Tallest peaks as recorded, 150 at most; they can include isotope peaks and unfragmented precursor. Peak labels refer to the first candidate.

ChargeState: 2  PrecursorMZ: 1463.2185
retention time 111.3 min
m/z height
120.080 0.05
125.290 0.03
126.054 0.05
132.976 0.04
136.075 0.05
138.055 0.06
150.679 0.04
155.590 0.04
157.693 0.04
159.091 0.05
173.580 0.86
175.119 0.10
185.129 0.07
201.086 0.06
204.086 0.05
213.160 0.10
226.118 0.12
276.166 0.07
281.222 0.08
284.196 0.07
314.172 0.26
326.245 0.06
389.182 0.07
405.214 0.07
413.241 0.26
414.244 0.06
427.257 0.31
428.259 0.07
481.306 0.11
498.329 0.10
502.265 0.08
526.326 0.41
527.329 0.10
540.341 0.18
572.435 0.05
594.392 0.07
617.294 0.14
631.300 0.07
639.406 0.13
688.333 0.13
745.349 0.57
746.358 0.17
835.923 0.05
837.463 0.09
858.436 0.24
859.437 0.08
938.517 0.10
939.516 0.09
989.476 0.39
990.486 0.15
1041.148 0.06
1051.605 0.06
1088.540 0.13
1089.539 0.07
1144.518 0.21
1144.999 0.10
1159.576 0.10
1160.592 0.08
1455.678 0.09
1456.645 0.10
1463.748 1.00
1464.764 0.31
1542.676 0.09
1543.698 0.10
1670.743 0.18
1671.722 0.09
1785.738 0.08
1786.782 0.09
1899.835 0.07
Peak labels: y1 +R = 175.119, y2 +T = 276.166, y3 +E = 405.214, y5 +PE = 631.300, y6 +G = 688.333, y7 +G = 745.349, y8 +L = 858.436, y9 +M = 989.476, y10 +V = 1088.540, y11 +A = 1159.576, y14 +SC(+45.99)F = 1542.676, y15 +Q = 1670.743, y16 +D = 1785.738, b2 +VL = 213.160, b3 +A = 284.196, b4 +E = 413.241, b5 +L = 526.326, b6 +L = 639.406, a5 = 498.329, internal LA = 185.129, internal AE = 201.086, internal PQ = 226.118, internal LAE = 314.172, internal PQY = 389.182, internal LAEL = 427.257, internal LPQY = 502.265, internal PQYLD = 617.294, immonium F = 120.080, immonium Y = 136.075, b4 isotope = 414.244, internal LAEL isotope = 428.259, b5 isotope = 527.329, y7 isotope = 746.358, y8 isotope = 859.437, y9 isotope = 990.486, y10 isotope = 1089.539
Suggested sequence: VLAELLPQYLDQSC(+45.99)FAVMLGGPEETR, 99%
Mods: methylthio (MMTS) blocking on C14; Chemical formula: C129H205N31O40S3; Intensity explained: 54%; Bonds covered: 18 of 25; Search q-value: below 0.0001; Source protein: Aldehyde dehydrogenase family 3 member B2 (Aldh3b2, E9Q3E1); Residues: 162-187; Stretches of unproven order: V1-L2, P7-L10, S13-F15, P22-E23

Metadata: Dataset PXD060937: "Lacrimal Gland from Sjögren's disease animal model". Sample species: Mus musculus. Sample conditions: material: lacrimal gland; strain: NOR/LtJ (NOD-derived); health: Sjögren's disease model (dry eye); time: 38 weeks of age; extract: urea lysate, S-Trap tryptic digest. Protein cleavage by trypsin. Instrument and fragmentation method: Orbitrap Fusion ETD, HCD.